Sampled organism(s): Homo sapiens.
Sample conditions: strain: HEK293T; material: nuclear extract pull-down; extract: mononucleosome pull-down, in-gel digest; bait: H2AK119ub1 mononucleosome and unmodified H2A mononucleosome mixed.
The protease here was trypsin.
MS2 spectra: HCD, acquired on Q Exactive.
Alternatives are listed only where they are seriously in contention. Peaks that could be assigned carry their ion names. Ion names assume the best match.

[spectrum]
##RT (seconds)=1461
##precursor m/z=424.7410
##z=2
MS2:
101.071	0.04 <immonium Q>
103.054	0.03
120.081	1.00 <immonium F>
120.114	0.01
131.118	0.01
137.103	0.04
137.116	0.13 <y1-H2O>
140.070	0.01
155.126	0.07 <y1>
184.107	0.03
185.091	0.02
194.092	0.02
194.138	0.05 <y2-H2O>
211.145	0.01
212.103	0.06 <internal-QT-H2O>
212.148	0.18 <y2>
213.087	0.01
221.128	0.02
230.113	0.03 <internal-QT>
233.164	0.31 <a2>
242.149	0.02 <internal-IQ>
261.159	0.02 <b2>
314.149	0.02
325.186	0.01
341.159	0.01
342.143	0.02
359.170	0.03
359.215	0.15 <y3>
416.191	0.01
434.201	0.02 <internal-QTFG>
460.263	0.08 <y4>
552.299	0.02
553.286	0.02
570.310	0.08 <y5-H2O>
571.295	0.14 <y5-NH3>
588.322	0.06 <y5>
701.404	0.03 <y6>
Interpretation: FIQTFGK(+8) [almost certain, 99%]
PTMs: a heavy SILAC label on K7; Mass error: -1.0 ppm; Matched intensity: 87%; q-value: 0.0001